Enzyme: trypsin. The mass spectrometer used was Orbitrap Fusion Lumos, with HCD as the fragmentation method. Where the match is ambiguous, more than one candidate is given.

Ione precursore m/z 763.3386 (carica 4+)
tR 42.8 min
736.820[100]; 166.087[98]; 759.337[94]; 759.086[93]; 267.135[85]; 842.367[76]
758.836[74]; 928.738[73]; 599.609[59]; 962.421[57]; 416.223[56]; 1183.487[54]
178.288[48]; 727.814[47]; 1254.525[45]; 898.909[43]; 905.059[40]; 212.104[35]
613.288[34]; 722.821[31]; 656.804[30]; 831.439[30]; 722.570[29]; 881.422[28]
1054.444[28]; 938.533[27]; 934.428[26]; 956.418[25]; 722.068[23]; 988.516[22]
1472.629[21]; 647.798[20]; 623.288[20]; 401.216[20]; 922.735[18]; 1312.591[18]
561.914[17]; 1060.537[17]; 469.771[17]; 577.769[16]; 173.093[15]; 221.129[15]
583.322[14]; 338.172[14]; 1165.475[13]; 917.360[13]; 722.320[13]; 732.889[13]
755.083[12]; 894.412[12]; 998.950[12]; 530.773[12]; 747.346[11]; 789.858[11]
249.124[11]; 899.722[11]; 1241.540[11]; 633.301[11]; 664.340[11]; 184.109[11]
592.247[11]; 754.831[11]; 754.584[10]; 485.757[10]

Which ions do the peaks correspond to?
166.087 [y1 +F], 267.135 [y2 +T], 338.172 [y3 +A], 633.301 [y6 +HGT], 747.346 [y7 +N], 894.412 [y8 +F], 1054.444 [y9 +C[Carbamidomethyl]], 1183.487 [y10 +E], 592.247 [y10 2+], 1254.525 [y11 +A], 789.858 [y14 2+ +PNL], 184.109 [b5 3+], 577.769 [b10 2+], 613.288 [b11 2+ +A], 1312.591 [b12 +S], 656.804 [b12 2+], 1472.629 [b13 +C[Carbamidomethyl]], 736.820 [b13 2+], 842.367 [b15 2+ +PN], 561.914 [b15 3+], 898.909 [b16 2+ +L], 599.609 [b16 3+], 934.428 [b17 2+ +A], 623.288 [b17 3+], 998.950 [b18 2+ +E], 905.059 [b24 3+], 928.738 [b25 3+ +A], 962.421 [b26 3+ +T], 249.124 [y2-H2O], 1165.475 [y10-H2O], 647.798 [b12-H2O 2+], 727.814 [b13-H2O 2+], 758.836 [precursor-H2O 4+], 759.086 [precursor-NH3 4+], 173.093 [internal TA], 212.104 [internal PN], 759.337 [precursor-NH3 4+ M+1]

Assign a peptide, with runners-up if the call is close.
KNGLHSVC[Carbamidomethyl]EEASC[Carbamidomethyl]PNLAEC[Carbamidomethyl]FNHGTATF, 99%

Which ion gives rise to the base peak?
m/z 736.820 is due to b13 2+, that is, the first 13 residues (KNGLHSVCEEASC), charge 2+.

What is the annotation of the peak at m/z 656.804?
m/z 656.804 is identified as b12 2+, representing the first 12 residues (KNGLHSVCEEAS), charge 2+.

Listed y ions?
y1, y2, y3, y6, y7, y8, y9, y10, y11 and y14.

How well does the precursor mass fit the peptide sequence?
The mass error is +4.5 ppm, as the calculated m/z is 763.3352.